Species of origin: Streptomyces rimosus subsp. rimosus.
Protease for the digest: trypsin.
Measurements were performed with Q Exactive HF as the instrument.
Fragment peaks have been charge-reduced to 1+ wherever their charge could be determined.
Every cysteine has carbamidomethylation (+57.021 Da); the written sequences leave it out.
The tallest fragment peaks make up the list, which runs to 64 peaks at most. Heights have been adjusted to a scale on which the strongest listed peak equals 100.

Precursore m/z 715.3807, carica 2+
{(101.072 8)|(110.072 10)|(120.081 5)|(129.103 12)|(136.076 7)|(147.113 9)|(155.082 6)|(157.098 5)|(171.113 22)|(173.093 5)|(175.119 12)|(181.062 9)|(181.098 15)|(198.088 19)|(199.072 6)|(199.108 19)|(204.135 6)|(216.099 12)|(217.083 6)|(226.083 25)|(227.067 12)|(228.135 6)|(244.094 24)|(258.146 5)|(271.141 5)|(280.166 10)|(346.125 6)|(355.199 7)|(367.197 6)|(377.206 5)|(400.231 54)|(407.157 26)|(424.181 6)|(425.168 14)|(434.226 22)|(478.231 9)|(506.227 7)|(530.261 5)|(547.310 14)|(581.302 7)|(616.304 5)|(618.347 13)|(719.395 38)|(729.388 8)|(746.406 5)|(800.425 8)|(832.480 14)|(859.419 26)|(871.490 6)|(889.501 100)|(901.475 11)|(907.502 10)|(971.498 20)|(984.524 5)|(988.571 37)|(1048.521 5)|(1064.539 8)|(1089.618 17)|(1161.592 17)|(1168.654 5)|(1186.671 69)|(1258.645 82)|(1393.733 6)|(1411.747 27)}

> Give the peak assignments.
147.113 = y1 +K | 377.206 = y3 +TE | 434.226 = y4 +G | 547.310 = y5 +L | 618.347 = y6 +A | 719.395 = y7 +T | 832.480 = y8 +I | 889.501 = y9 +G | 988.571 = y10 +V | 1089.618 = y11 +T | 1186.671 = y12 +P | 244.094 = b2 +QD | 129.103 = y1-H2O | 258.146 = y2-H2O | 871.490 = y9-H2O | 1168.654 = y12-H2O | 226.083 = b2-H2O | 227.067 = b2-NH3 | 424.181 = b4-H2O | 425.168 = b4-NH3 | 101.072 = a1 | 216.099 = a2 | 155.082 = internal TA-H2O | 157.098 = internal VG | 171.113 = internal GI | 173.093 = internal TA | 181.098 = internal PT-H2O | 199.108 = internal PT | 355.199 = internal PTVG

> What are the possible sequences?
QDPTVGITALGTEK
Assignment confidence: 99%

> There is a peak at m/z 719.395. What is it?
The peak at m/z 719.395 is y7: the last 7 residues (TALGTEK), charge 1+.

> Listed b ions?
b2.

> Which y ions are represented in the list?
y1, y3, y4, y5, y6, y7, y8, y9, y10, y11 and y12.

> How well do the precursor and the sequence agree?
Expected m/z 715.3803; deviation +0.6 ppm.